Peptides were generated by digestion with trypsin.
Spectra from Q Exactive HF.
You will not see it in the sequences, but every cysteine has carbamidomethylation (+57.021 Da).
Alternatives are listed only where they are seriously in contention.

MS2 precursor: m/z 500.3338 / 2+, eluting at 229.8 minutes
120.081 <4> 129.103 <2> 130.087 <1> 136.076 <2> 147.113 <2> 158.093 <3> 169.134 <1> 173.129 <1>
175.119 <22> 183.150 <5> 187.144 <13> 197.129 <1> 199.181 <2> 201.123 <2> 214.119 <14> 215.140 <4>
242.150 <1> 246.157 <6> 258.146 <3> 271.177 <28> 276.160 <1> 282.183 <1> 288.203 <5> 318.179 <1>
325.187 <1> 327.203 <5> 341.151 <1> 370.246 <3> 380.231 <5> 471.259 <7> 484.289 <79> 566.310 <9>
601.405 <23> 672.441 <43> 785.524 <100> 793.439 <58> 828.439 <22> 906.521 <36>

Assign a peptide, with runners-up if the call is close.
  TLLASILLR | 99%

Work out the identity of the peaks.
mz,ion
175.119,y1
288.203,y2
601.405,y5
672.441,y6
785.524,y7
215.140,b2
158.093,y1-NH3
271.177,y2-NH3
197.129,b2-H2O
187.144,a2
173.129,internal SI-CO
201.123,internal SI

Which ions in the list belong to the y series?
y1, y2, y5, y6 and y7.

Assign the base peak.
m/z 785.524, ion y7, the last 7 residues (LASILLR), charge 1+.